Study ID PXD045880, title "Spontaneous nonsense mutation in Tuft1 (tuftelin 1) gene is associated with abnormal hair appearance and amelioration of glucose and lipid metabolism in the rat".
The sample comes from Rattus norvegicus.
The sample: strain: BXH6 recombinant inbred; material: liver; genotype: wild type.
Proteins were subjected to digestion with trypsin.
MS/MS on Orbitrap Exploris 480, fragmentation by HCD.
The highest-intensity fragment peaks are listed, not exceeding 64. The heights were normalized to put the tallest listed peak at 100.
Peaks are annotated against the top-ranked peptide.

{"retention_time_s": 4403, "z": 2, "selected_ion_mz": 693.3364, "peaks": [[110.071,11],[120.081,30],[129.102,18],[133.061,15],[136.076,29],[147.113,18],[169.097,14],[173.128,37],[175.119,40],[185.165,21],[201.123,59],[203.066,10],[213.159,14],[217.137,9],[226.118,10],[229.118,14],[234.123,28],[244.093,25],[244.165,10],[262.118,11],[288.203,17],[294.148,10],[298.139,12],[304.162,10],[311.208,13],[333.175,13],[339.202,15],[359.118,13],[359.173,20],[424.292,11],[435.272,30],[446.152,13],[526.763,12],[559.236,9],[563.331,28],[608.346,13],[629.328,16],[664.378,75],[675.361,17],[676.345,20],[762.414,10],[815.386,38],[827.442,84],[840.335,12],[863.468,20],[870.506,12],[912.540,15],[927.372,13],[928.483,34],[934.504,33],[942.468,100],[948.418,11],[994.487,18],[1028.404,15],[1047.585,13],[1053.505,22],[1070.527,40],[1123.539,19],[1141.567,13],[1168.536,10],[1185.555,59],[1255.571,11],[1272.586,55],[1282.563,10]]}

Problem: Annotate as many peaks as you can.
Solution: 175.119 is y1+, 288.203 is y2+, 435.272 is y3+, 563.331 is y4+, 664.378 is y5+, 827.442 is y6+, 942.468 is y7+, 1070.527 is y8+, 1185.555 is y9+, 1272.586 is y10+, 201.123 is b2+, 559.236 is b5+, 1053.505 is y8-NH3+, 526.763 is y8-H2O++, 1168.536 is y9-NH3+, 1255.571 is y10-NH3+, 298.139 is b3-H2O+, 173.128 is a2+, 203.066 is SD internal, 244.093 is DQ internal, 359.118 is DQD internal, 446.152 is SDQD internal, 120.081 is F immonium, 136.076 is Y immonium

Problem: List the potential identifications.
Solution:
#1 LSDQDYTQFIR: 99%

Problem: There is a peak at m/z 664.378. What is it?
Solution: m/z 664.378, ion y5+, the last 5 residues (TQFIR), charge 1+.

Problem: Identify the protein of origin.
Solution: Small ribosomal subunit protein uS9m (Mrps9, A6INQ7), residues 207 to 217.

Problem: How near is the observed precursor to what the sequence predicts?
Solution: Calculation gives m/z 693.3384, hence an error of -2.9 ppm.

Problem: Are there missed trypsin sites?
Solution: No.